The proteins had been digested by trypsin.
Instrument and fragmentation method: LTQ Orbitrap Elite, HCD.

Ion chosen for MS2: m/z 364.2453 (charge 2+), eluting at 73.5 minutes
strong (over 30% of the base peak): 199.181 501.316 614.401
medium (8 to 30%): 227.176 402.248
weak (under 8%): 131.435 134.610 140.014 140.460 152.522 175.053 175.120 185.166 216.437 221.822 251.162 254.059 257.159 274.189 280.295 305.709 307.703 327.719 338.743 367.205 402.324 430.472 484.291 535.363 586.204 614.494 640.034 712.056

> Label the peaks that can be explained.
{"y1": 175.120, "y4": 402.248, "y5": 501.316, "y5++": 251.162, "y6": 614.401, "y6++": 307.703, "b2": 227.176, "y5-NH3": 484.291, "b6-H2O": 535.363, "a2": 199.181}

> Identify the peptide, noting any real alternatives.
LLVAVGR, 0.95

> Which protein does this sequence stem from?
Dihydrolipoyl dehydrogenase, mitochondrial (LPD1, P09624), residues 300 to 306.

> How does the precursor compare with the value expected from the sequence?
The calculated m/z equals 364.2449; accordingly, the error equals +1.2 ppm.

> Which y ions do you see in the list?
y1, y4, y5 and y6.